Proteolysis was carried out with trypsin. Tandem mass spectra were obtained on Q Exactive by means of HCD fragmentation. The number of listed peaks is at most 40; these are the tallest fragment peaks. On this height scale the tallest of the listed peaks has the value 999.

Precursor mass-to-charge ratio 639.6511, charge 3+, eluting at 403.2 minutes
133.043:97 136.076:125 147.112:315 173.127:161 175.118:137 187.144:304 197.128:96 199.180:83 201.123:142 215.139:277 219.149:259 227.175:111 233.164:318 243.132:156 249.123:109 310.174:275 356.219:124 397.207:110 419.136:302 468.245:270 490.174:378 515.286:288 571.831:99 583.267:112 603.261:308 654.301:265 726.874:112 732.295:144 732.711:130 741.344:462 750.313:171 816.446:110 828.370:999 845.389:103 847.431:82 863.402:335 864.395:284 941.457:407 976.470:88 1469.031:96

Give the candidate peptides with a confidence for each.
EFC[Carbamidomethyl]ALELLLSSADASYK
Assignment confidence: 99%
Alternative assignments: nothing close

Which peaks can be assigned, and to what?
147.112 = y(1), 310.174 = y(2), 397.207 = y(3), 468.245 = y(4), 583.267 = y(5), 654.301 = y(6), 741.344 = y(7), 828.370 = y(8), 941.457 = y(9), 750.313 = b(6), 863.402 = b(7), 976.470 = b(8), 419.136 = b(3)-H2O, 490.174 = b(4)-H2O, 603.261 = b(5)-H2O, 732.295 = b(6)-H2O, 845.389 = b(7)-H2O, 249.123 = a(2), 173.127 = internal LS-CO, 199.180 = internal LL-CO, 201.123 = internal LS, 215.139 = internal LE-CO, 227.175 = internal LL, 243.132 = internal LE, 356.219 = internal LEL, 133.043 = C(cam) immonium, 136.076 = Y immonium

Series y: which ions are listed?
y1, y2, y3, y4, y5, y6, y7, y8 and y9.